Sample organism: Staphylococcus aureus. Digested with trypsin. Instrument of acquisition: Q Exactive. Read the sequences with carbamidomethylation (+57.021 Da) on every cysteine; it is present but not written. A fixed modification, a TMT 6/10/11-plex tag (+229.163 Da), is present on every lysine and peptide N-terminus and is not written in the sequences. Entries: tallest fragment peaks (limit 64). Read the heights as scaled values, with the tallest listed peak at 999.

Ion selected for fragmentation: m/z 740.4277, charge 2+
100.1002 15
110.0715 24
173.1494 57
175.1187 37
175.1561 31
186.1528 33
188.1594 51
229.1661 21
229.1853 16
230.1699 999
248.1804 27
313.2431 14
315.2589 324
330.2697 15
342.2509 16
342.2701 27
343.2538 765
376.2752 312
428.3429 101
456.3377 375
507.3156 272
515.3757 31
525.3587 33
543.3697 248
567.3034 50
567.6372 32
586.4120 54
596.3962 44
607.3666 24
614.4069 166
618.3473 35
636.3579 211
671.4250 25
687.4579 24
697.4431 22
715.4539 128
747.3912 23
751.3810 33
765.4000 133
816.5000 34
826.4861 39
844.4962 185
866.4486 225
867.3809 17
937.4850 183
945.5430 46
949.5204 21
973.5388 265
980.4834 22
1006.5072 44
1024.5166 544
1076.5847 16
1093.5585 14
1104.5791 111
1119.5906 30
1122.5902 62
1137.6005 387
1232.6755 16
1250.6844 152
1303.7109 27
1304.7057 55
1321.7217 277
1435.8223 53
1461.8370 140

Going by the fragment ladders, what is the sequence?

From precursor m/z 740.4277 and charge 2+, the neutral mass comes to 1478.841 Da.

y ladder as read from the C-terminus, with water plus a proton (19.018) as the base:
y1 376.2752: +357.2574 = K(+229.16)
y2 507.3156: +131.0404 = M
y3 636.3579: +129.0423 = E
y4 765.4000: +129.0421 = E
y5 866.4486: +101.0486 = T
y6 937.4850: +71.0364 = A
y7 1024.5166: +87.0316 = S
y8 1137.6005: +113.0839 = L/I
The last y ion falls 342.25 short of MH+, which corresponds to L/I with the terminal +229.16

b-ion series, N-terminus onward, starting at 1.007 (a proton):
b1 343.2538: +342.2465 = L/I with the terminal +229.16
b2 456.3377: +113.0839 = L/I
b3 543.3697: +87.0320 = S
b4 614.4069: +71.0372 = A
b5 715.4539: +101.0470 = T
b6 844.4962: +129.0423 = E
b7 973.5388: +129.0426 = E
b8 1104.5791: +131.0403 = M
The whole peptide (MH+ - H2O) lies 357.26 above the last b ion, matching K(+229.16)

The peptide comes out as LISATEEMK, calculated mass 1478.842 Da. The masses do not tell L from I, so that choice is not read from the ladders.

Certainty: near certain, 99%
Annotation: tag ion at 230.1699; a1 at 315.2589; b1 at 343.2538; y1 at 376.2752; a2 at 428.3429; b2 at 456.3377; y2 at 507.3156; a3 at 515.3757; b3-H2O at 525.3587; b3 at 543.3697; a4 at 586.4120; b4-H2O at 596.3962; b4 at 614.4069; y3-H2O at 618.3473; y3 at 636.3579; a5 at 687.4579; b5-H2O at 697.4431; b5 at 715.4539; y4-H2O at 747.3912; y4 at 765.4000; a6 at 816.5000; b6-H2O at 826.4861; b6 at 844.4962; y5 at 866.4486; y6 at 937.4850; a7 at 945.5430; b7 at 973.5388; y7-H2O at 1006.5072; y7 at 1024.5166; a8 at 1076.5847; b8 at 1104.5791; y8-H2O at 1119.5906; y8 at 1137.6005